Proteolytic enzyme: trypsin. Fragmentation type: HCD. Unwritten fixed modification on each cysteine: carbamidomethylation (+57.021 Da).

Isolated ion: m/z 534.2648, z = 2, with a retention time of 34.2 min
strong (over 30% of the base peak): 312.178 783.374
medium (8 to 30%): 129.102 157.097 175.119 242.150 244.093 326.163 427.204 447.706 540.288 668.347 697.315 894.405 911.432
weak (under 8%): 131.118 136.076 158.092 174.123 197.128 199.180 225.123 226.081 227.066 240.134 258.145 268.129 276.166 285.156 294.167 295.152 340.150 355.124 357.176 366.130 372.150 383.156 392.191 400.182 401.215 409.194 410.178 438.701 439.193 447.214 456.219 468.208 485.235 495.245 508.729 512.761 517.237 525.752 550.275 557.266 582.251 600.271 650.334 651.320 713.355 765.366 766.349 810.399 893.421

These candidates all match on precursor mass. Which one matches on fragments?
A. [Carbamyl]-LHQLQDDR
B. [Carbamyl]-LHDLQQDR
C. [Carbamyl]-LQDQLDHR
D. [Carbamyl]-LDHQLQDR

C

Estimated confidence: very strong, 99%
Fragment matches: y2 (312.178) | y6 (783.374) | a1 (129.102) | y1 (175.119) | y5 (668.347) | y4 (540.288) | y3 (427.204) | y7 (911.432) | y7-NH3^2 (447.706) | int QL (242.150) | y7-NH3 (894.405) | int QD (244.093) | b1 (157.097) | y5-NH3^2 (326.163) | y5-NH3 (651.320) | int DQL (357.176) | b2-NH3 (268.129) | y2-H2O (294.167) | y6-NH3 (766.349) | y2-NH3 (295.152) | y7^2 (456.219) | y6-H2O (765.366) | b3-NH3 (383.156) | int QDQ (372.150) | b3 (400.182) | precursor-NH3^2 (525.752) | b2 (285.156) | y5-H2O (650.334) | int QDQL (485.235) | y1-NH3 (158.092) | y3-H2O (409.194) | y6^2 (392.191) | y3-NH3 (410.178)